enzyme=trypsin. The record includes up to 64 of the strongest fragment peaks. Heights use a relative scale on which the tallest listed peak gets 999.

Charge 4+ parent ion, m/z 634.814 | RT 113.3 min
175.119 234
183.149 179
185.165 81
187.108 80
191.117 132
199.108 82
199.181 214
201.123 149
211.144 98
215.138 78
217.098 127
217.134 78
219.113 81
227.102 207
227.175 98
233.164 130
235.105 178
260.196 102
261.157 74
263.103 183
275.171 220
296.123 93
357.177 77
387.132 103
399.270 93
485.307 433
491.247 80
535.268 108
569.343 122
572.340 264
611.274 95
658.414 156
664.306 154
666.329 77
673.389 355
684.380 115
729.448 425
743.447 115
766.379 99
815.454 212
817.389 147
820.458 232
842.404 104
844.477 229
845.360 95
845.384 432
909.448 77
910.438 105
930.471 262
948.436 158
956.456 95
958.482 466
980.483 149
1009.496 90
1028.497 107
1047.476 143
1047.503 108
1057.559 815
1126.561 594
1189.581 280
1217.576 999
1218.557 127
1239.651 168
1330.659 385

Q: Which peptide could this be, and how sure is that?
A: AVSEHSPHLVC[Carbamidomethyl]LPEC[Carbamidomethyl]FTSPIGAK
Conf.: 0.99
Also possible: -

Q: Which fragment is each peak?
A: 275.171 y3 | 485.307 y5 | 572.340 y6 | 673.389 y7 | 820.458 y8 | 980.483 y9 | 611.274 b6 | 845.384 b8 | 958.482 b9 | 1057.559 b10 | 1217.576 b11 | 1330.659 b12 | 201.123 y2-NH3 | 1189.581 a11 | 183.149 LP-CO internal | 187.108 VS internal | 199.108 PE-CO internal | 211.144 LP internal | 227.102 PE internal | 387.132 PEC[Carbamidomethyl] internal

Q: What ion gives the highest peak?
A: m/z 1217.576 is b11: the first 11 residues (AVSEHSPHLVC), charge 1+.